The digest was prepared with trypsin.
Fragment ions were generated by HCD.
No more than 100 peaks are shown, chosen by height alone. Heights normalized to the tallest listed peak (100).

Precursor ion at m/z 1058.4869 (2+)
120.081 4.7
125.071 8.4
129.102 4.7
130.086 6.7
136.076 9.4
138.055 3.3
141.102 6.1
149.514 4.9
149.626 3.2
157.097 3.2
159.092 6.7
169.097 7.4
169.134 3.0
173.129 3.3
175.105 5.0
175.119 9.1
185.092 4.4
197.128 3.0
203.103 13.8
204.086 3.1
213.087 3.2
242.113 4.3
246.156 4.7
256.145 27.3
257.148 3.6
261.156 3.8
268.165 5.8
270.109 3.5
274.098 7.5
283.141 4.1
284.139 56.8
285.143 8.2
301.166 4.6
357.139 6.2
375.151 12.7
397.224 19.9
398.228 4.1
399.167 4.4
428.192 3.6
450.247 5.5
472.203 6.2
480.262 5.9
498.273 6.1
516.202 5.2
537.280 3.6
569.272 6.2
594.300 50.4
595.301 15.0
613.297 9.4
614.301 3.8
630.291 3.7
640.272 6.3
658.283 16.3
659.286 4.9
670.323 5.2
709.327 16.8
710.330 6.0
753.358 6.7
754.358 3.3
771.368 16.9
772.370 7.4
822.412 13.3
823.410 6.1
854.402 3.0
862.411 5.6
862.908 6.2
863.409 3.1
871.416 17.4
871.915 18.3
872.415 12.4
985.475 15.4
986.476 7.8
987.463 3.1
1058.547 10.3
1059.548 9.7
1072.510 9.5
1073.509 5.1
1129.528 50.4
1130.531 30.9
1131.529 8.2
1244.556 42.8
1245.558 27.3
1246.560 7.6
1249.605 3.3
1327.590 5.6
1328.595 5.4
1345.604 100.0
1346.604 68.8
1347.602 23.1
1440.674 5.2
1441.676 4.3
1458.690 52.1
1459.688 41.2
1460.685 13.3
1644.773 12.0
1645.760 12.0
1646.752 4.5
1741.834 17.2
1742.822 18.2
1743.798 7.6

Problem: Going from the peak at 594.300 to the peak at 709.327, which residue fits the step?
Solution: Peak-to-peak difference 115.027; matches aspartate (D), residue mass 115.027.

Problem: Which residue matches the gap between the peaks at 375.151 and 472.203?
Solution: Observed 97.052, residue mass 97.053, matched to proline (P).

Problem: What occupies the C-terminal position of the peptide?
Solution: Arginine (R)

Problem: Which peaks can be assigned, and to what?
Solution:
  175.119 y1
  246.156 y2
  450.247 y4
  537.280 y5
  594.300 y6
  709.327 y7
  822.412 y8
  985.475 y9
  1072.510 y10
  1129.528 y11
  1244.556 y12
  1345.604 y13
  1458.690 y14
  1644.773 y15
  1741.834 y16
  871.416 y16++
  203.103 b2
  375.151 b4
  472.203 b5
  658.283 b6
  771.368 b7
  1327.590 y13-H2O
  1440.674 y14-H2O
  862.411 y16-H2O++
  185.092 b2-H2O
  242.113 b3-H2O
  357.139 b4-H2O
  640.272 b6-H2O
  753.358 b7-H2O
  854.402 b8-H2O
  175.105 a2
  630.291 a6
  213.087 DP internal
  256.145 PW-CO internal
  270.109 GDP internal
  284.139 PW internal
  397.224 PWL internal
  399.167 DPW internal
  498.273 PWLT internal
  613.297 PWLTD internal
  670.323 PWLTDG internal
  120.081 imm(F)
  136.076 imm(Y)
  159.092 imm(W)
  257.148 PW-CO internal isotope
  285.143 PW internal isotope
  398.228 PWL internal isotope
  595.301 y6 isotope
  614.301 PWLTD internal isotope
  659.286 b6 isotope
  710.330 y7 isotope
  754.358 b7-H2O isotope
  772.370 b7 isotope
  823.410 y8 isotope
  862.908 y16-H2O++ isotope
  863.409 y16-H2O++ 2nd isotope
  871.915 y16++ isotope
  872.415 y16++ 2nd isotope
  986.476 y9 isotope
  1073.509 y10 isotope
  1130.531 y11 isotope
  1131.529 y11 2nd isotope
  1245.558 y12 isotope
  1246.560 y12 2nd isotope
  1328.595 y13-H2O isotope
  1346.604 y13 isotope
  1347.602 y13 2nd isotope
  1441.676 y14-H2O isotope
  1459.688 y14 isotope
  1460.685 y14 2nd isotope
  1742.822 y16 isotope

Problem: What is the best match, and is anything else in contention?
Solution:
1) TTGDPWLTDGSYLDGSGFAR [0.99]

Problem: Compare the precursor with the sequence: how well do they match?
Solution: The error is +2.2 ppm relative to the theoretical m/z of 1058.4845.